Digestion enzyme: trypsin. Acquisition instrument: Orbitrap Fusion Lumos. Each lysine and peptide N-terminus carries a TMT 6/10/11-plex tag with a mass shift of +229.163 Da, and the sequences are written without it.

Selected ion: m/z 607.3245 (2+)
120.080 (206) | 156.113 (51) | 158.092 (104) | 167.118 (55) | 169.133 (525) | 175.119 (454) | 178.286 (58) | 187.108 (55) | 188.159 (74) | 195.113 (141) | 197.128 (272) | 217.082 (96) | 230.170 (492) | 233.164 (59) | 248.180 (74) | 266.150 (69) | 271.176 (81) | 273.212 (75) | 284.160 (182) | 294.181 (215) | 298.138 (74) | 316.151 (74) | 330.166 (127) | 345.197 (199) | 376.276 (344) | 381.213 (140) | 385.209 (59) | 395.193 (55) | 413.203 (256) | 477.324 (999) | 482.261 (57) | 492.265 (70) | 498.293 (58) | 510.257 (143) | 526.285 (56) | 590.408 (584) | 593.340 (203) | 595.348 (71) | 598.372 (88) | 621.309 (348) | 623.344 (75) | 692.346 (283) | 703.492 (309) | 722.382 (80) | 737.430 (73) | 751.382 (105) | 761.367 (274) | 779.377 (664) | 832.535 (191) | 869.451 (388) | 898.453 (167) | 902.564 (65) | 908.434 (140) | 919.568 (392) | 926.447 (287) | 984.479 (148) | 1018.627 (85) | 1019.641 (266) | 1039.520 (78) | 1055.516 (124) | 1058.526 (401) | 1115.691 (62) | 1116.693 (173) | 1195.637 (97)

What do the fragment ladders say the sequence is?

The neutral mass calculated from the precursor m/z 607.3245 and charge 2+ is 1212.634 Da.

Reading from the C-terminal end, the y series starts at water plus a proton (19.018):
y1 175.119: +156.101 = R
y 593.340: +418.221 = residues left unassigned
y 722.382: +129.042 = E
y 869.451: +147.069 = F
Difference between MH+ and the last y ion: 344.19 = D with the terminal +229.16

The b-ion series, read from the N-terminus, with a start of 1.007 (one proton):
b1 345.197: +344.190 = D with the terminal +229.16
b2 492.265: +147.068 = F
b3 621.309: +129.044 = E
b4 692.346: +71.037 = A
b5 779.377: +87.031 = S
b6 926.447: +147.070 = F
b7 1039.520: +113.073 = L/I
Delta mass, final b ion to full peptide (MH+ minus water): 156.11 = R

The assignment is DFEASFIR, and calculation gives its mass as 1212.634 Da. These steps cannot tell L from I.

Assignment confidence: 99%
Ions assigned: 175.12 = y1; 593.34 = y5; 722.38 = y6; 869.45 = y7; 345.20 = b1; 492.27 = b2; 621.31 = b3; 692.35 = b4; 779.38 = b5; 926.45 = b6; 1039.52 = b7; 158.09 = y1-NH3; 271.18 = y2-NH3; 761.37 = b5-H2O; 908.43 = b6-H2O; 751.38 = a5; 898.45 = a6; 120.08 = F immonium; 230.17 = whole tag